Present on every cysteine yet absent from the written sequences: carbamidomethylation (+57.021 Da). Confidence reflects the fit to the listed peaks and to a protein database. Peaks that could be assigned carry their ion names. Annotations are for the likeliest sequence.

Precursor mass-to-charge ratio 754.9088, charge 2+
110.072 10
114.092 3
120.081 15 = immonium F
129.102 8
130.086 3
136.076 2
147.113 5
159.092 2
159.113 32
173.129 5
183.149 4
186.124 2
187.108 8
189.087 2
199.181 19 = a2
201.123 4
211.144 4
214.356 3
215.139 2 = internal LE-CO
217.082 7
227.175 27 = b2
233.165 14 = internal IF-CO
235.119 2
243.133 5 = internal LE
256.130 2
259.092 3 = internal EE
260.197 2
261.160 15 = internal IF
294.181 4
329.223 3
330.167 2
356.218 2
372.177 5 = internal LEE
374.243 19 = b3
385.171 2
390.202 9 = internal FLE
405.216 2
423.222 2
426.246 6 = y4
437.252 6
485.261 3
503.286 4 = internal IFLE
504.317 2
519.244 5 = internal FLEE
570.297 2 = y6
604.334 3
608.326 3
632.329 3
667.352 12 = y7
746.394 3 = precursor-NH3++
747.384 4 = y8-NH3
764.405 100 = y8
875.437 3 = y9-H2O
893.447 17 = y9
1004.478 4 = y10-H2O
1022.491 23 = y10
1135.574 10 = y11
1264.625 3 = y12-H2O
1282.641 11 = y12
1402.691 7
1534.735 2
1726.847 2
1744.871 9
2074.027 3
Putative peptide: LIFLEEPPGSPGPR - 0.99
Mass error: -0.3 ppm
Matched intensity: 66%
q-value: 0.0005
Measured neutral mass: 1507.803 Da

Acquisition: Organism(s): Mus musculus. Experimental condition: material: testis; genotype: wild type; time: adult; extract: immunoprecipitate. Proteolytic enzyme: trypsin. Instrument of acquisition: Q Exactive. Charge deconvolution was applied to those fragments whose charge was readable.